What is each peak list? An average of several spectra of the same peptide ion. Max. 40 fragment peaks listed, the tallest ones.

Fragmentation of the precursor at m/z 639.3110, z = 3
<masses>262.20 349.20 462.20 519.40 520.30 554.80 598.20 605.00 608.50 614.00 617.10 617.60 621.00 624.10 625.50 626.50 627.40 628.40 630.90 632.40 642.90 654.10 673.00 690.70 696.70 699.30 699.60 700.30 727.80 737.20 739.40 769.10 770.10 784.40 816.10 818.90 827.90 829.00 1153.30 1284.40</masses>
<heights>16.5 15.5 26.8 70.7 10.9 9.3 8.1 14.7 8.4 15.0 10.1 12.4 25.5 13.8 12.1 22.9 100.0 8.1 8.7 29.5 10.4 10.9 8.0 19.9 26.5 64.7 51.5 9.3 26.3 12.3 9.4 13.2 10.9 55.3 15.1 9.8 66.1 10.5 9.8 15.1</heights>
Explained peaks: y2+ 262.20; y3+ 349.20; y4+ or b4-NH3+ 462.20; y5+ 519.40; y5+ M+1 520.30; y6+ 632.40; b10++ 642.90; b11++ 699.30; b12++ 727.80; b6+ 737.20; b13++ 784.40; b14-H2O++ 818.90; b14++ 827.90; b10+ 1284.40
Top hit: SNYNEEWFTLIGISSR (90%)
Mods: none; Chemical formula: C86H126N22O28; Cleavages seen: 6 of 15; Species: Schizosaccharomyces pombe

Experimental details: The origin of the sample is Schizosaccharomyces pombe. The spectra were recorded with CID fragmentation. MS2 resolution: low (0.5 m/z tolerance).